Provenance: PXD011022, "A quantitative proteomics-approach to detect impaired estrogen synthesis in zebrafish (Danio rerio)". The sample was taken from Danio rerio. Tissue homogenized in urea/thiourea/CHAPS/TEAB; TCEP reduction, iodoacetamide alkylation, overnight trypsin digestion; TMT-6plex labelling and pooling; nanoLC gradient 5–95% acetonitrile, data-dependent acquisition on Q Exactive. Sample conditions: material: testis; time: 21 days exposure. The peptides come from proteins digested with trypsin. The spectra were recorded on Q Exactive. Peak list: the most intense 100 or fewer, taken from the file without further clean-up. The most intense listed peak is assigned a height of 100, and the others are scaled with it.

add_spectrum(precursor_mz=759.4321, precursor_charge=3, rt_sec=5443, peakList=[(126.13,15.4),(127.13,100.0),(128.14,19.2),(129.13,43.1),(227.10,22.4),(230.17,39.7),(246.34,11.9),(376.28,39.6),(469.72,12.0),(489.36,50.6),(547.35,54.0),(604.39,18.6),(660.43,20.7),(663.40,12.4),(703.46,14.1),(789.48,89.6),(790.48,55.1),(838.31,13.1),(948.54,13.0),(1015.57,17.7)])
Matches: {"[+229.1629]-GLFLEPEVVDGTSVDLK[+229.1629]": "90%"}
Calculated mass: 2275.2717 Da
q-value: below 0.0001
From protein: Flap endonuclease 1 (fen1, Q6TNU4)
Location: 281-297
Protein's organism: Danio rerio
Precursor neutral mass: 2275.274 Da
Residues the ladder does not order: G1-F3, P6-E7, V8-D10, G11-S13
Fragment matches: 376.28 -> y1 +K[+229.1629], 489.36 -> y2 +L, 604.39 -> y3 +D, 703.46 -> y4 +V, 948.54 -> y7 +GTS, 547.35 -> b3 +[+229.1629]-GLF, 660.43 -> b4 +L, 789.48 -> b5 +E, 1015.57 -> b7 +PE, 227.10 -> internal EP, 230.17 -> whole tag, 126.13 -> reporter ion, 127.13 -> reporter ion, 128.14 -> reporter ion, 129.13 -> reporter ion, 790.48 -> b5 isotope